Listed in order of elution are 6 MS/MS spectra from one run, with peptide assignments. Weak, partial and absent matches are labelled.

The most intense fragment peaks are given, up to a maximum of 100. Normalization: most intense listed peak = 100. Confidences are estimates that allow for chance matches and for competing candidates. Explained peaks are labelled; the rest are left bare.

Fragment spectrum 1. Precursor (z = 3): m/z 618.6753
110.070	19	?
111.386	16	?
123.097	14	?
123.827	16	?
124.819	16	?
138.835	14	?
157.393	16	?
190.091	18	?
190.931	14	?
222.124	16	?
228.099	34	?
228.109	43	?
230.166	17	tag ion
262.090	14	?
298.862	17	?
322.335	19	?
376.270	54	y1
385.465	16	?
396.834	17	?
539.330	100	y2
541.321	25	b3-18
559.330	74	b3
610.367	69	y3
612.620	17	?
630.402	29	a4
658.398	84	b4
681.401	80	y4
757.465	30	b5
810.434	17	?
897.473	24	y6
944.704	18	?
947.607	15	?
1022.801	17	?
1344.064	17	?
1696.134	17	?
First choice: K[TMT6plex]NSVVEASEAAYK[TMT6plex]
Assignment confidence: 95%

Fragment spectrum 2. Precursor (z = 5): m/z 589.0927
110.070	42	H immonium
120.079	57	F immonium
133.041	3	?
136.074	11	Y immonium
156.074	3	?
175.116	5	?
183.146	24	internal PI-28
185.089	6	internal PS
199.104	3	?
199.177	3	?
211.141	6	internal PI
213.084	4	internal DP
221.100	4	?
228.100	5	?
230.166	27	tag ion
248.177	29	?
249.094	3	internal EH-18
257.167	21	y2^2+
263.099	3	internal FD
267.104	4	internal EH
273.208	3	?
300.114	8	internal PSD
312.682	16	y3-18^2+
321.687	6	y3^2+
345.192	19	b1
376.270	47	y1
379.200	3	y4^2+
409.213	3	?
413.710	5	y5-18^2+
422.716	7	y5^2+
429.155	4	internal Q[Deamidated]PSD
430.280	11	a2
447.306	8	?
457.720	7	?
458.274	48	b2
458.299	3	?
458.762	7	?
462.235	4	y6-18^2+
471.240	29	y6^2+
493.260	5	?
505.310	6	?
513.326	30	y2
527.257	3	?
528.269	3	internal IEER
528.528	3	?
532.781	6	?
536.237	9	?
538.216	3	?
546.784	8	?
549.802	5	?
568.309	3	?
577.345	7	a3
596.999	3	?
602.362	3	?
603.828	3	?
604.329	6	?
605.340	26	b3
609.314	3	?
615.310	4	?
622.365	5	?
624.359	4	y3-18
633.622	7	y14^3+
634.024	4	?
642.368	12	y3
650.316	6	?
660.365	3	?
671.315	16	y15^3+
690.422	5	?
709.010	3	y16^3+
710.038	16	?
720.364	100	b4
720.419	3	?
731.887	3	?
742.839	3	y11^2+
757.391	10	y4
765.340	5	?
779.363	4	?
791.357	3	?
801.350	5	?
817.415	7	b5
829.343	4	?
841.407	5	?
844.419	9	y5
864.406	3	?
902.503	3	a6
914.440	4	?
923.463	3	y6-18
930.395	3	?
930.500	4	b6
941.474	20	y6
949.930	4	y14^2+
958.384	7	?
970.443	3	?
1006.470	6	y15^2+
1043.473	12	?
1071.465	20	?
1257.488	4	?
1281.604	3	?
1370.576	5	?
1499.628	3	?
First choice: [TMT6plex]-DLFDPIIEERHGGYQ[Deamidated]PSDEHK[TMT6plex]
Assignment confidence: 90%

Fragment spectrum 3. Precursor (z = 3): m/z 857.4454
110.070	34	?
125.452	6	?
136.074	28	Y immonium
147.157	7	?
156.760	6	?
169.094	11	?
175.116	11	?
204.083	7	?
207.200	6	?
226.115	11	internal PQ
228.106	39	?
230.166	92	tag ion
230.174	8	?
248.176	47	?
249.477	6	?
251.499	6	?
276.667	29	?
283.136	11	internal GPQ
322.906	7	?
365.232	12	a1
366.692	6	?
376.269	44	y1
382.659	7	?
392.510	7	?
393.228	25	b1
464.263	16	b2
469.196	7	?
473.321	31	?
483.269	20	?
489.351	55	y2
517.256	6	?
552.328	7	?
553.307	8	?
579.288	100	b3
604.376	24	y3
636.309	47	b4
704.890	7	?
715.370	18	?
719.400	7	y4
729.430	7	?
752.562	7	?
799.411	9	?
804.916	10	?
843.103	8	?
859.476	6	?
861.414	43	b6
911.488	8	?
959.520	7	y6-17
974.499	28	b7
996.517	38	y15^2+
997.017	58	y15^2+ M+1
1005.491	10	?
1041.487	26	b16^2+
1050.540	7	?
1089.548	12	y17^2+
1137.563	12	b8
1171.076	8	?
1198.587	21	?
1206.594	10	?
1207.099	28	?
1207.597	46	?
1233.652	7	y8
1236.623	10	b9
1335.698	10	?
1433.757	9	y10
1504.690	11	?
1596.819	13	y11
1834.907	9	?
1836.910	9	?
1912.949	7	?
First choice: [TMT6plex]-YADGPQLYVTEQTRN[Deamidated]DIK[TMT6plex]
Assignment confidence: 99%

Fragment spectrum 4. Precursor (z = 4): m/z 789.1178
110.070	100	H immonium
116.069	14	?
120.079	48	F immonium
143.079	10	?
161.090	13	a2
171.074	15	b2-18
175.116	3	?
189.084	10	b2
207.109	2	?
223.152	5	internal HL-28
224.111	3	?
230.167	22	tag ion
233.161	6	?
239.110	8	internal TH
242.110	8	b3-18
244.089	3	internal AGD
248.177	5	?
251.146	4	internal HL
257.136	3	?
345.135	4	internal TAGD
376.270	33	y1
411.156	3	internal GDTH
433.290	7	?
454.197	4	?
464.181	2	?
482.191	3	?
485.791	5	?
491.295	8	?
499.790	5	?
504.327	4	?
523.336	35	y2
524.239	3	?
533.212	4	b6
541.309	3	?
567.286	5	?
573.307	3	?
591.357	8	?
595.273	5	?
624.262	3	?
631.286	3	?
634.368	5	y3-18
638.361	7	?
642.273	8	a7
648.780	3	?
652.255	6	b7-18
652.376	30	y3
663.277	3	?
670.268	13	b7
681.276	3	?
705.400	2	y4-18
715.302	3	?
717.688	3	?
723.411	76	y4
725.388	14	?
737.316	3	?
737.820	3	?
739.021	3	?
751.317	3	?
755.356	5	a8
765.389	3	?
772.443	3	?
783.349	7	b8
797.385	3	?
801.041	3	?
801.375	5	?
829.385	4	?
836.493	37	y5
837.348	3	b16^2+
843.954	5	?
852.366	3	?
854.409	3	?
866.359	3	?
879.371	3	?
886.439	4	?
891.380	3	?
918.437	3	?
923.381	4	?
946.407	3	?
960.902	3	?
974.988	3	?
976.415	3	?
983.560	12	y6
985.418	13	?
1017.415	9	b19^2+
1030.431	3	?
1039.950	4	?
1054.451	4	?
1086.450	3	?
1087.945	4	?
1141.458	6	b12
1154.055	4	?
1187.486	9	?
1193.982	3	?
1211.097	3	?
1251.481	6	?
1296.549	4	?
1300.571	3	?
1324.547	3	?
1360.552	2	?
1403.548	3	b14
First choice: STAGDTHLGGEDFDNRM[Oxidation]VNHFIAEFK[TMT6plex]
Assignment confidence: 99%

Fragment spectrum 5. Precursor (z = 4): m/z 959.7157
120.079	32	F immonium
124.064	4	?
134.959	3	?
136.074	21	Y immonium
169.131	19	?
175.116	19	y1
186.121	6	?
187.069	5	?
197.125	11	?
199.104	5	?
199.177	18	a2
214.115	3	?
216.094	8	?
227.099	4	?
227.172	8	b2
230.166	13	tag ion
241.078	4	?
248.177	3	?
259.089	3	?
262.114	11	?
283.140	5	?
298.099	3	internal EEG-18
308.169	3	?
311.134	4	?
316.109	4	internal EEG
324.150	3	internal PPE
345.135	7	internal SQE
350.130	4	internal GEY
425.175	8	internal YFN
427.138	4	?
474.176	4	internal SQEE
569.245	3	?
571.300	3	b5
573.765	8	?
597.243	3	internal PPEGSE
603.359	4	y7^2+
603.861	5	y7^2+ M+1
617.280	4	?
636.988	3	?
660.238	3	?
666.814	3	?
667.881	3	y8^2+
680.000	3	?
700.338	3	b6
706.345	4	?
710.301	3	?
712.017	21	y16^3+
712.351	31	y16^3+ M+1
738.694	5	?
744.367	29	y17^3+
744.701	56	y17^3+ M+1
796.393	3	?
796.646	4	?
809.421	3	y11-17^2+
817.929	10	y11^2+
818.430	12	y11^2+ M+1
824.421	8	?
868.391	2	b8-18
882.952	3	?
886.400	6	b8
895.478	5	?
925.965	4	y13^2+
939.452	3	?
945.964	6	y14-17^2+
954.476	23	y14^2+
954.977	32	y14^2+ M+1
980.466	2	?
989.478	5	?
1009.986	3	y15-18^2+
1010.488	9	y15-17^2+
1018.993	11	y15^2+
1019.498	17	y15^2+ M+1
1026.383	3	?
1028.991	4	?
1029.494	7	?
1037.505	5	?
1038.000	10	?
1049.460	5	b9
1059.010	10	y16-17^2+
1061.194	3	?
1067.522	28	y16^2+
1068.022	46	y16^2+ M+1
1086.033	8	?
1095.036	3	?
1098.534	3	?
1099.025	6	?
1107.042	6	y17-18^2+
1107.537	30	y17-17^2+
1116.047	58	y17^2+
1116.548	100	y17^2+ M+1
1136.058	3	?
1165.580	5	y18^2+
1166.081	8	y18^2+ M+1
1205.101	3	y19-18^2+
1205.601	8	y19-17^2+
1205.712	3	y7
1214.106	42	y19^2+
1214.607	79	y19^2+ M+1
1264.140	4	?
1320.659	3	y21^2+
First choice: LLSQEEGEYFNVPVPPEGSEGNEELRQK[TMT6plex]FER
Assignment confidence: 99%

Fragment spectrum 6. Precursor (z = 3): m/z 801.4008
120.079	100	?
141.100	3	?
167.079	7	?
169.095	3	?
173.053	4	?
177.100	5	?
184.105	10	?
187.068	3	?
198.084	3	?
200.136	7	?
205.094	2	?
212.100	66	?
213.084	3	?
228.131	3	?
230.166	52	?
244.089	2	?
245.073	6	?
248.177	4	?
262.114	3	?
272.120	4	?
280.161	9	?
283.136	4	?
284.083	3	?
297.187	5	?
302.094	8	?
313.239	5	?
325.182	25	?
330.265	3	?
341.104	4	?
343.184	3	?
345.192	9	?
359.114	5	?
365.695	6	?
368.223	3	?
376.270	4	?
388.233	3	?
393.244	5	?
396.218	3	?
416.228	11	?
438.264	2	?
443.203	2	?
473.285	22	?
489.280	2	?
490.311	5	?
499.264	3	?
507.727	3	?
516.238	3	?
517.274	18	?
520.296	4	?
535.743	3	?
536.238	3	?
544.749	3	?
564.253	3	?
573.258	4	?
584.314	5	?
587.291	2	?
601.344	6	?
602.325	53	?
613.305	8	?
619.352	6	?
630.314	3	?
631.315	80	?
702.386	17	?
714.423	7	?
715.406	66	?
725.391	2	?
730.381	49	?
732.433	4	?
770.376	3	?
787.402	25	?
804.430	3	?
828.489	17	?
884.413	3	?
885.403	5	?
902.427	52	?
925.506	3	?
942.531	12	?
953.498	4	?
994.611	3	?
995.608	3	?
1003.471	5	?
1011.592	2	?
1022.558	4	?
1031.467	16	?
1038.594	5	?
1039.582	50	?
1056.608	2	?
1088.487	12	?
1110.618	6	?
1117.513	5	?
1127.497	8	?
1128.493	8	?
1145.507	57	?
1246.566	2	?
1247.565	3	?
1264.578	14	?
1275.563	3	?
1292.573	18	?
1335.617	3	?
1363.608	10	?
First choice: not identified

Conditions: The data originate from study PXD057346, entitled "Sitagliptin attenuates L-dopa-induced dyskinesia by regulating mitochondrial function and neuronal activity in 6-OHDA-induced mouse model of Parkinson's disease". organism=Mus musculus. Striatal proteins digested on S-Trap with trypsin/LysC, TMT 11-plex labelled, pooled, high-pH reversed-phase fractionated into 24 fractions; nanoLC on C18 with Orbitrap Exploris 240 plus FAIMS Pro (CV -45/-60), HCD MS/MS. Conditions of this sample: run type: fraction series; material: striatum; mixed conditions: vehicle + L-dopa and sitagliptin + L-dopa; fraction: fraction 11. The proteins underwent trypsin digestion. Instrument: Orbitrap Exploris 240, HCD.